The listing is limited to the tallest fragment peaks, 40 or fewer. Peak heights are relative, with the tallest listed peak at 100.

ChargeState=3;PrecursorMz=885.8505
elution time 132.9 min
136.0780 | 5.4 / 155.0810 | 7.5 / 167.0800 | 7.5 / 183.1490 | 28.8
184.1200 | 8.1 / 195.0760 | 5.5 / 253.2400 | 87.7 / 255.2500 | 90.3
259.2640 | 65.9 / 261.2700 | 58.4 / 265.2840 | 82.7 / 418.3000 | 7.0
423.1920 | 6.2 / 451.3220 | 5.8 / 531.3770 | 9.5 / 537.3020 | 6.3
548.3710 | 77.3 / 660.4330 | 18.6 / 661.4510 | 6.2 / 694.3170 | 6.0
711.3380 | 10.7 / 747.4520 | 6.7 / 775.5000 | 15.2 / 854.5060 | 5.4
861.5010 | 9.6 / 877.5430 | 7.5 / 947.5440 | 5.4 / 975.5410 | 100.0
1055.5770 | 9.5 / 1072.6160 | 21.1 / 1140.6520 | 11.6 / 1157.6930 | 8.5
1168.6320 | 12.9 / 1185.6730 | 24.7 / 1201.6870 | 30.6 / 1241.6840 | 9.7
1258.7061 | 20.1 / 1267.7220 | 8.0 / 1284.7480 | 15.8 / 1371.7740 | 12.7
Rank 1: [TMTpro]-LIESNNPIVLGPNNTNLPK[TMTpro], probability 99%
Mass error: +1.7 ppm
Matched intensity: 46%
Bond coverage: 15 of 18
Specificity: one end was not made by the enzyme
Ion assignments: internal GP (155.0810), b1 (418.3000), y1 (451.3220), b2 (531.3770), y2 (548.3710), b3 (660.4330), y3 (661.4510), b4 (747.4520), y4 (775.5000), b5 (861.5010), a6 (947.5440), b6 (975.5410), b7-NH3 (1055.5770), b7 (1072.6160), b8-NH3 (1168.6320), b8 (1185.6730), y8 (1201.6870), y9-NH3 (1241.6840), y9 (1258.7061), b9-NH3 (1267.7220), b9 (1284.7480), y10 (1371.7740)

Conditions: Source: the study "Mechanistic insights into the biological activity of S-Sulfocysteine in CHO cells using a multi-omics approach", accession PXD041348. This one is from Cricetulus griseus. Sample conditions: run type: fraction series; strain: CHO-K1 GS; material: cells; extract: tryptic peptides, high pH reversed-phase fraction; fraction: fraction 4. Enzyme: trypsin. The instrument was timsTOF Pro.